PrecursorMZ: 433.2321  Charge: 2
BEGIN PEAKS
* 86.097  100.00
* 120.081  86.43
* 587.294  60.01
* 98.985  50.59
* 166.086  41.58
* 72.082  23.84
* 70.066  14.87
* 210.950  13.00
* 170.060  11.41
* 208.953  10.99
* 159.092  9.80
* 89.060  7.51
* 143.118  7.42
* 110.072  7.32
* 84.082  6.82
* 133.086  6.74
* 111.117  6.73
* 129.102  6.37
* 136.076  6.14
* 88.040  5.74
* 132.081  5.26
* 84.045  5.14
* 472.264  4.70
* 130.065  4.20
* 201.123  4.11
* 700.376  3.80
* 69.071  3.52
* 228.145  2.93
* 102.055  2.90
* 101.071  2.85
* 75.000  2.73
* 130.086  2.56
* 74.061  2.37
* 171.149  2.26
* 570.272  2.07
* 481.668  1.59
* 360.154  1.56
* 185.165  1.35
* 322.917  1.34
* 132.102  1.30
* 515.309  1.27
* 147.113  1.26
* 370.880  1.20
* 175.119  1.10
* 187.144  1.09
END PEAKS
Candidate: RAPFDLF
Est. probability: 80%
Competing matches: nothing close
Annotation: immonium L/I = 86.097; immonium F = 120.081; b5 = 587.294; y1 = 166.086; immonium P = 70.066; immonium D = 88.040; b4 = 472.264; b6 = 700.376; b2 = 228.145; b5-NH3 = 570.272; internal-PFD = 360.154

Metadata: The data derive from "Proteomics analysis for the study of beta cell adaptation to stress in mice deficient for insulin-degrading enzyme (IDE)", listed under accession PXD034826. In terms of species, the sample is from Mus musculus. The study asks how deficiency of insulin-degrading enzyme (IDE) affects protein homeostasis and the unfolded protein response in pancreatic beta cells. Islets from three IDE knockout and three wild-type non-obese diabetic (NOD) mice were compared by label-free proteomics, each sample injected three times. Experimental condition: strain: NOD; material: pancreatic islets. Proteins were cut into peptides with trypsin. Note that the instrument was timsTOF. Fragment m/z values are singly charged equivalents where a charge could be assigned, and as recorded otherwise.